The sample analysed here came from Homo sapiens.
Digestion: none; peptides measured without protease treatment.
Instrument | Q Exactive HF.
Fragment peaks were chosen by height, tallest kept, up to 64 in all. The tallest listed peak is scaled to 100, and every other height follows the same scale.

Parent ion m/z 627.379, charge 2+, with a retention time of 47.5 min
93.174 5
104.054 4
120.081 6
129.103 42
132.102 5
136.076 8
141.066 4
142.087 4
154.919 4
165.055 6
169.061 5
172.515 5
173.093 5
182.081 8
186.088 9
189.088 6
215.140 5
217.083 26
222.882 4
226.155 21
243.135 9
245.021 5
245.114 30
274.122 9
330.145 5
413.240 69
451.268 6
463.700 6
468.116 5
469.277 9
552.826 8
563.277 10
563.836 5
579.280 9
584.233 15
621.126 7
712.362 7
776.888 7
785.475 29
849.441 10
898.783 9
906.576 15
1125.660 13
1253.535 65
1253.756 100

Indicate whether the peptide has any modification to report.
No modifications to list.

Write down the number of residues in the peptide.
11 residues in total.

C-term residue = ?
L/I, that is, leucine or isoleucine.

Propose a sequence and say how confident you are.
KPKDPKVISEL (prob. 99%)

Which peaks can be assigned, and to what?
132.102,y(1)
226.155,b(2)
243.135,y(2)-H2O
451.268,b(4)-H2O
469.277,b(4)
552.826,b(10)-H2O 2+
785.475,y(7)
906.576,b(8)
1125.660,y(10)
1253.756,prec

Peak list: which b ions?
b2, b4 and b8.